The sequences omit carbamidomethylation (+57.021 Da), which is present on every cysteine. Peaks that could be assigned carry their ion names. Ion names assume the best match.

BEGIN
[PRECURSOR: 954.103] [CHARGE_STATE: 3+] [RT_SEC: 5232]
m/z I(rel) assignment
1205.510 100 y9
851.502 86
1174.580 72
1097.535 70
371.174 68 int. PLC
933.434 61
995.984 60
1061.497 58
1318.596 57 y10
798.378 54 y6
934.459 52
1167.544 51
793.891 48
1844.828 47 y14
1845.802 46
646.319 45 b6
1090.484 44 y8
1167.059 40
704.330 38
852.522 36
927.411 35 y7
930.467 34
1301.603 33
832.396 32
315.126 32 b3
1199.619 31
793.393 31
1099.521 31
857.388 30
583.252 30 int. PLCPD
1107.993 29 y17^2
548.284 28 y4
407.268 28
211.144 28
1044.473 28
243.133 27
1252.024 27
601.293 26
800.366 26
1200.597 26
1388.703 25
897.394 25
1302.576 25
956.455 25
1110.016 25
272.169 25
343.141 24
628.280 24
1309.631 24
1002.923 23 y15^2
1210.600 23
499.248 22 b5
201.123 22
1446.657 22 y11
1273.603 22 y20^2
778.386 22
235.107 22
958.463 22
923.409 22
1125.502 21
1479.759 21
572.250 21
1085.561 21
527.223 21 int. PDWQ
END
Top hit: GQELAFPLCPDWQIDYESYNWTK
Confidence in the match: almost certain, 99%
Could also be: -
Modifications: only the fixed ones; Elemental formula: C132H182N30O40S; Monoisotopic mass: 2859.2850 Da; Explained intensity: 30%; Protein: Elongation factor 1-gamma (103316711, A0A7M7H607); Organism: Nasonia vitripennis; Observed mass: 2859.287 Da; Order taken from the database: G1-E3, L4-A5, P7-L8, P10-W12, S18-Y19, N20-K23

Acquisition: The sample was prepared from Nasonia vitripennis. Cleaved with trypsin. Analysis was carried out on Q Exactive HF.